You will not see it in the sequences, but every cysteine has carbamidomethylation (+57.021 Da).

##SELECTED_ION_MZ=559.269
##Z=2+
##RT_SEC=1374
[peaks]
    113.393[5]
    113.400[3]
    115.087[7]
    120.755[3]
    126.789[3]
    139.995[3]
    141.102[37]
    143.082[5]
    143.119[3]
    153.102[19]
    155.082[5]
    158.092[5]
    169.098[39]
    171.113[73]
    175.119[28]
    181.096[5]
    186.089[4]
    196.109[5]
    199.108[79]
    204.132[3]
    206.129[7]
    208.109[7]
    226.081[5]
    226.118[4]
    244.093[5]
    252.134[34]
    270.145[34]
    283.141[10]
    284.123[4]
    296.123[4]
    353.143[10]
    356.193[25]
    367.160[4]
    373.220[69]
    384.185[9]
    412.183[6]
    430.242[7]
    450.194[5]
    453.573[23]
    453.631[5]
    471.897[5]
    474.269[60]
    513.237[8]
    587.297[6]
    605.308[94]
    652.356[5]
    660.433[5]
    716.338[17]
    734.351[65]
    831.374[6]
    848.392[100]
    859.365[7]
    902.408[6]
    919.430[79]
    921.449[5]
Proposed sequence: TPANEMTPTR (prob. 99%)
Molecular formula: C45H76N14O17S; Theoretical neutral mass: 1116.5234 Da; Share of listed intensity explained: 84%; Backbone bonds with an ion: 7 of 9; Protein: Cytosol aminopeptidase (LAP3, P28838); Precursor neutral mass: 1116.523 Da; Stretches of unproven order: T1-P2, P8-T9
Marked peaks:
y1: 175.119
y3: 373.220
y4: 474.269
y5: 605.308
y6: 734.351
y7: 848.392
y8: 919.430
b2: 199.108
b3: 270.145
b4: 384.185
y1-NH3: 158.092
y3-NH3: 356.193
y5-H2O: 587.297
y6-H2O: 716.338
y7-NH3: 831.374
y8-NH3: 902.408
b2-H2O: 181.096
b3-H2O: 252.134
b4-NH3: 367.160
a2: 171.113
internal-PA-CO: 141.102
internal-PA: 169.098
internal-AN: 186.089
internal-NE-H2O: 226.081
internal-NE: 244.093
internal-PAN: 283.141
internal-PANE: 412.183

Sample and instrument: The analysed material came from Homo sapiens. The technique used to fragment the peptides was HCD.